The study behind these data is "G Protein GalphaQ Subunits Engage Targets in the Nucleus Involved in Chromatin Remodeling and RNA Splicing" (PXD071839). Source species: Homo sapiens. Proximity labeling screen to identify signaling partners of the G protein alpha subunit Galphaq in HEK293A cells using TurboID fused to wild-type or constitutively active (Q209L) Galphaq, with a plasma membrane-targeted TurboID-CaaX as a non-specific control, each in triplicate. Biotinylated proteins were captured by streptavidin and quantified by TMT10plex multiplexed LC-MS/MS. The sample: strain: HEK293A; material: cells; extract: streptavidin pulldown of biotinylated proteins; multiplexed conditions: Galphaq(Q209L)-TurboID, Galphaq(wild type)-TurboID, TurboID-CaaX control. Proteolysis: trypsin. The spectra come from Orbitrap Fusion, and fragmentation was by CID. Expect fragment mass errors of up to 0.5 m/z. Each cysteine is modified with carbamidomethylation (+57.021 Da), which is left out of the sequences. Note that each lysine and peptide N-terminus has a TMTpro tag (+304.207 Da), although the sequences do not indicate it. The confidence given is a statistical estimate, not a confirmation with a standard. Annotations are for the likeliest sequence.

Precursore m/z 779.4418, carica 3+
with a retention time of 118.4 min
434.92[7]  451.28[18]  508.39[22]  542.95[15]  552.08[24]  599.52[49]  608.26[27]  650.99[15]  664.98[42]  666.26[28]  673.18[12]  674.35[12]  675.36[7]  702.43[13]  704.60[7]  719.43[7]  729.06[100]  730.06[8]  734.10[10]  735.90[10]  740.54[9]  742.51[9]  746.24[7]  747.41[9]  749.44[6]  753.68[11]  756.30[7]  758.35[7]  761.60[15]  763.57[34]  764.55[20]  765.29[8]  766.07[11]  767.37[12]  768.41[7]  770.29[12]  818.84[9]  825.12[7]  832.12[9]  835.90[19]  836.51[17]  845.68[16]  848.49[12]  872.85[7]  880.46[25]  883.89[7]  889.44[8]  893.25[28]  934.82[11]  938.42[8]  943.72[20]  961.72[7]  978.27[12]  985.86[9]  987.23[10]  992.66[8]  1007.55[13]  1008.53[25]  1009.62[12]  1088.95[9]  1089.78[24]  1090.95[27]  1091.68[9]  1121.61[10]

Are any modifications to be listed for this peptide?
No modifications to list.

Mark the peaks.
451.28 = y1 +K; 666.26 = y3 +NT; 880.46 = y5 +VD; 1008.53 = y6 +Q; 1121.61 = y7 +I; 763.57 = y11(2+); 832.12 = y12(2+) +H; 434.92 = b6(2+); 508.39 = b7(2+) +F; 608.26 = b9(2+) +SL; 664.98 = b10(2+) +I; 729.06 = b11(2+) +Q; 835.90 = b13(2+) +VD; 943.72 = b15(2+) +NT; 542.95 = b8-H2O(2+); 599.52 = b9-H2O(2+); 883.89 = b14-H2O(2+); 1009.62 = y6 isotope

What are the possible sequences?
INAAHGFSLIQVDNTK
Certainty: 99%

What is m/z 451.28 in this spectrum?
m/z 451.28 is identified as y1, representing the last residue (K), charge 1+.